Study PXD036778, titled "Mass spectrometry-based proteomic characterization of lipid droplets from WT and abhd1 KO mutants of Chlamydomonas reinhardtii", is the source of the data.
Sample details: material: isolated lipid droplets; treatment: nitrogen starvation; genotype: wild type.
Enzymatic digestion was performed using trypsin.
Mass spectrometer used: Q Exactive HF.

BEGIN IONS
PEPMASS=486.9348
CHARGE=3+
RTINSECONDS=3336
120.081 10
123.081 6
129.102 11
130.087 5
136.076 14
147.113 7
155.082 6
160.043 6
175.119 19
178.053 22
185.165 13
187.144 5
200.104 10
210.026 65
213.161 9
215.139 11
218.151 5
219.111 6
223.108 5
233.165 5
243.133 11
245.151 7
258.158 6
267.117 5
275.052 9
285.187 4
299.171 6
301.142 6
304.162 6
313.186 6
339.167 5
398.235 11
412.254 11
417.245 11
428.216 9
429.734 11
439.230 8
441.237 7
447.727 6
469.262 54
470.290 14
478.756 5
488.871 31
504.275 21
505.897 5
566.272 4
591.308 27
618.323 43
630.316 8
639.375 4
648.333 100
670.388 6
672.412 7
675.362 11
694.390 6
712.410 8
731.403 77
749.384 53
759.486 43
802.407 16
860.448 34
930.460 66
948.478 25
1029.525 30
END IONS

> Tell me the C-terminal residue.
Arginine [R].

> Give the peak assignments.
y(1)+ at 175.119 | y(2)+ at 304.162 | y(3)+ at 417.245 | y(4)+ at 504.275 | y(5)+ at 591.308 | y(6)+ at 648.333 | y(7)+ at 749.384 | y(10)+ at 948.478 | b(2)+ at 213.161 | b(4)+ at 412.254 | b(7)+ at 639.375 | y(6)-H2O+ at 630.316 | y(8)-H2O+ at 802.407 | y(10)-H2O+ at 930.460 | y(11)-H2O+ at 1029.525 | a(2)+ at 185.165 | GAA internal at 200.104 | AQV internal at 299.171 | LAQ internal at 313.186

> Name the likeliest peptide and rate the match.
{"VLAQVGAATGSSLER": "99%"}